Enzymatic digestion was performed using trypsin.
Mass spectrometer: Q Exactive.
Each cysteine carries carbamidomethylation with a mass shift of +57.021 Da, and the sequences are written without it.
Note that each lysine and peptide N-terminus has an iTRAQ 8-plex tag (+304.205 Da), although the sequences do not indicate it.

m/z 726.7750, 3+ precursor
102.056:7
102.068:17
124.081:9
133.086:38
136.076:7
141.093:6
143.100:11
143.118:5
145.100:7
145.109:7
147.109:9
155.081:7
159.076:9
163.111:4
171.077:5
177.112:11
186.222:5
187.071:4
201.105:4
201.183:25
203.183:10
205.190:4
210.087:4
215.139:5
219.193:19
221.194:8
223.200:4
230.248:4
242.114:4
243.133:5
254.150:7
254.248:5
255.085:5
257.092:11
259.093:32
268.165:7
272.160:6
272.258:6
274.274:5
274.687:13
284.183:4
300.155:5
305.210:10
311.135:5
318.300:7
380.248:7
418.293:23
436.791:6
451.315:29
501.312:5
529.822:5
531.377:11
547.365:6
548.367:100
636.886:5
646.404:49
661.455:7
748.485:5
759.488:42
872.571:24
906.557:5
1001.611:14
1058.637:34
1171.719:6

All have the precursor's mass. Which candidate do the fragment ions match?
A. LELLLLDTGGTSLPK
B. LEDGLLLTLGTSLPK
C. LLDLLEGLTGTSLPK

Selected: C, LLDLLEGLTGTSLPK.

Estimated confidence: 99%
Peak assignments: [(102.056, "E immonium"), (159.076, "internal TG"), (187.071, "internal EG"), (215.139, "internal LT"), (243.133, "internal LE"), (254.150, "internal GLT-H2O"), (272.160, "internal GLT"), (274.687, "y2++"), (300.155, "internal LEG"), (305.210, "tag ion"), (418.293, "b1"), (451.315, "y1"), (531.377, "b2"), (548.367, "y2"), (646.404, "b3"), (661.455, "y3"), (748.485, "y4"), (759.488, "b4"), (872.571, "b5"), (906.557, "y6"), (1001.611, "b6"), (1058.637, "b7"), (1171.719, "b8")]